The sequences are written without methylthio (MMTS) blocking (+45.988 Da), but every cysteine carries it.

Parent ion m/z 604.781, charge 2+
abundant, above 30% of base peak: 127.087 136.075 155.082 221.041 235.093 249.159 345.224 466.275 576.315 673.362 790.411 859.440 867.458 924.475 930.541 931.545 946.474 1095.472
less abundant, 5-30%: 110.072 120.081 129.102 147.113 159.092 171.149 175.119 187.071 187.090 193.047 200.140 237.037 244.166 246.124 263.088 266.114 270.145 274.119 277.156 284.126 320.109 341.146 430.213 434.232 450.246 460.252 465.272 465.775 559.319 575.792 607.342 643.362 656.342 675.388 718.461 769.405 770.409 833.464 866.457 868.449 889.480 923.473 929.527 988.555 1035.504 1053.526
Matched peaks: 175.12 y1 +R, 345.22 y3 +GL, 460.25 y4 +D, 559.32 y5 +V, 673.36 y6 +N, 859.44 y7 +W, 946.47 y8 +S, 1095.47 y9 +C, 263.09 b2 +IC, 656.34 y6-NH3, 235.09 a2, 159.09 immonium W
Match: ICSWNVDGLR (0.99)
PTMs: only the fixed ones
Explained intensity: 34%
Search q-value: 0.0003
Order not shown by the fragments: G8-L9

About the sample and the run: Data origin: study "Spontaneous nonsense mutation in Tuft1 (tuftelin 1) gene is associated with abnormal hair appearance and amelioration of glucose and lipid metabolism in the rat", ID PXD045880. The sample derives from Rattus norvegicus. Sample details: strain: BXH6 recombinant inbred; material: liver; genotype: wild type. The digesting enzyme was trypsin. Fragmentation: HCD; instrument: Orbitrap Exploris 480.